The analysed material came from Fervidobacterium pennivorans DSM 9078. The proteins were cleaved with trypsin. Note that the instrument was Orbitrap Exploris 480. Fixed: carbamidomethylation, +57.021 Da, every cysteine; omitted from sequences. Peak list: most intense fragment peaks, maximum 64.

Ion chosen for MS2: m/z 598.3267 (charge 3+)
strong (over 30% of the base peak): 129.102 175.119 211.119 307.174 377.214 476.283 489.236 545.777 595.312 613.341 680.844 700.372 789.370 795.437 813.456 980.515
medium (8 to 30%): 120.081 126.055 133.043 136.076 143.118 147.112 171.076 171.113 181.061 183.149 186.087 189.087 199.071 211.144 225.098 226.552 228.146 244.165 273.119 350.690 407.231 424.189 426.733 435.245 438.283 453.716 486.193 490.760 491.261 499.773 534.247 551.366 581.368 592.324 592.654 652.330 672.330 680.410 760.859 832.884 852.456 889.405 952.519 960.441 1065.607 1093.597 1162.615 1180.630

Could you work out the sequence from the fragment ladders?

Precursor at m/z 598.3267 and 3+, hence neutral mass 1791.958 Da.

y series | from C-terminus | start H2O + H+ (19.018):
y1 175.119: +156.101 = R
y3 377.214: +202.095 = a gap that could be A + M, or T + T
y4 476.283: +99.069 = V
y5 613.341: +137.058 = H
y6 700.372: +87.031 = S
y7 813.456: +113.084 = L/I
Gap between the last y ion and the whole peptide (MH+): 979.51 = a gap (residues unknown)

b series, N-terminal end first, starting from the mass of a proton (1.007):
b2 228.146: +227.139 = a gap that could be A + R, or L/I + N, or Q + V
b4 438.283: +210.137 = a gap that could be L/I + P
b5 551.366: +113.083 = L/I
b6 680.410: +129.044 = E
b7 795.437: +115.027 = D
b8 852.456: +57.019 = G
b9 980.515: +128.059 = Q
b10 1093.597: +113.082 = L/I
b11 1180.630: +87.033 = S

That gives (227.139 Da)(210.137 Da)LEDGQLSHV(202.095 Da)R; these steps do not settle the rest. Leu and Ile weigh the same, so both are written L.

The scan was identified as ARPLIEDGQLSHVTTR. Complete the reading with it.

AR weighs 227.138, for the gap of 227.139.
PL weighs 210.137, for the gap of 210.137.
TT weighs 202.095, for the gap of 202.095.
The whole peptide comes to 1791.959 Da, against 1791.958 measured.

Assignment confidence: confident
Annotation:
y1 +R: 175.119
y3 +TT: 377.214
y4 +V: 476.283
y5 +H: 613.341
y5++: 307.174
y6 +S: 700.372
y6++: 350.690
y7 +L: 813.456
y7++: 407.231
y9++ +GQ: 499.773
b2 +AR: 228.146
b4 +PL: 438.283
b5 +I: 551.366
b6 +E: 680.410
b7 +D: 795.437
b8 +G: 852.456
b8++: 426.733
b9 +Q: 980.515
b9++: 490.760
b10 +L: 1093.597
b11 +S: 1180.630
y9-NH3++: 491.261
b2-NH3: 211.119
b11-H2O: 1162.615
a9: 952.519
a10: 1065.607
precursor-H2O+++: 592.324
precursor-NH3+++: 592.654
internal-PL-CO: 183.149
internal-GQ: 186.087
internal-PL: 211.144
internal-SH: 225.098